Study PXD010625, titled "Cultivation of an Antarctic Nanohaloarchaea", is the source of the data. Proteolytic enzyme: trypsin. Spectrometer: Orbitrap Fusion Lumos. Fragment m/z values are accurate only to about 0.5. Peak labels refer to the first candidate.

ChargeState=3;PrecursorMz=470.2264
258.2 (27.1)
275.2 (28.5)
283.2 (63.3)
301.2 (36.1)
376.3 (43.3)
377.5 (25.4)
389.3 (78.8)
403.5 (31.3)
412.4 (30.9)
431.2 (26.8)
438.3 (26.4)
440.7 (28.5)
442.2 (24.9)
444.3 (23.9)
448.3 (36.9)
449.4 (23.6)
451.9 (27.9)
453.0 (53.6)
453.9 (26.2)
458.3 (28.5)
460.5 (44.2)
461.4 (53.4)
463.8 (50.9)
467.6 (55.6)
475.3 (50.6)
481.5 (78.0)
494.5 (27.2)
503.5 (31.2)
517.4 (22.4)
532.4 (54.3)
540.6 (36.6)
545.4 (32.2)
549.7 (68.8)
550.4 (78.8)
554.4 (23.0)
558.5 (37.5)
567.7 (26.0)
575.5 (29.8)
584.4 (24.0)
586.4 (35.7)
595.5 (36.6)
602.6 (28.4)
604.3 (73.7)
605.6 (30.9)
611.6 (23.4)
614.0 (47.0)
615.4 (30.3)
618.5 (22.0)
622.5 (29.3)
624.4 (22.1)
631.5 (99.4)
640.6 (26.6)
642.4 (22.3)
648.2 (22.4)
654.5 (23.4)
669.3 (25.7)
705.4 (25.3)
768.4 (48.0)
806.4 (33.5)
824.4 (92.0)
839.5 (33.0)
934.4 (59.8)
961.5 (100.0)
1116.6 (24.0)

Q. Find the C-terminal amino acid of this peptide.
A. Lysine [K].

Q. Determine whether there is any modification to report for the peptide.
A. No reportable modification.

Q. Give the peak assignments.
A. 275.2 [y2], 376.3 [y3], 475.3 [y4], 604.3 [y5], 824.4 [y7], 961.5 [y8], 481.5 [y8++], 549.7 [y9++], 631.5 [y10++], 448.3 [b3], 642.4 [b5], 403.5 [b6++], 934.4 [b7], 467.6 [b7++], 517.4 [b8++], 567.7 [b9++], 258.2 [y2-NH3], 458.3 [y4-NH3], 1116.6 [b9-H2O], 283.2 [a2]

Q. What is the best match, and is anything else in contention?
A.
* FYHHGYEVTQK: 0.99